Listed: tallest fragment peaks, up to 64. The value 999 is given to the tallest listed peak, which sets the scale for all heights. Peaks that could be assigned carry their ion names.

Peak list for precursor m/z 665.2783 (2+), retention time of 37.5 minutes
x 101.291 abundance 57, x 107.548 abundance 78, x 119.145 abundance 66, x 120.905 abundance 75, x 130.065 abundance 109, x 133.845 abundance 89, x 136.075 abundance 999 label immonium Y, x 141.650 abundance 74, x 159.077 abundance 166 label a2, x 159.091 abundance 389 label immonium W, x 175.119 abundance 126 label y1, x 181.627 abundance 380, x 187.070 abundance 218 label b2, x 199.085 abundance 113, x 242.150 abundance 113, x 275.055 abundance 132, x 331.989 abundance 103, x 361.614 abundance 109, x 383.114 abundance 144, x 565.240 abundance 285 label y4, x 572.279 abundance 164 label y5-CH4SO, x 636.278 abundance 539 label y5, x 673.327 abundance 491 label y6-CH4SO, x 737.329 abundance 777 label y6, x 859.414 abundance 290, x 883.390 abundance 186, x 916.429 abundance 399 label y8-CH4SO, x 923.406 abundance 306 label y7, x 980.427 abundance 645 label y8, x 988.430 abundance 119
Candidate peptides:
1. GEYGWTANM[+15.9949]ER	99%
Mods: oxidation on M9
Calculated monoisotopic mass: 1328.5456 Da
Error: -2.6 ppm
Share of listed intensity explained: 71%
Bonds covered: 7 of 10
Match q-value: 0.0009
Neutral mass: 1328.542 Da
Cleavage: one end was not made by the enzyme
Residues whose order the peaks leave open: G1-E2, N8-E10

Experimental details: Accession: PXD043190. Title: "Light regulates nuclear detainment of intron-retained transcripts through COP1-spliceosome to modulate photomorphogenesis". The sample material stems from Arabidopsis thaliana. Sample details: genotype: DCS2 overexpression (YFP tag); treatment: immunoprecipitation bait DCS2 (YFP tag). Digestion of the proteins employed trypsin. Instrument: Orbitrap Fusion, HCD.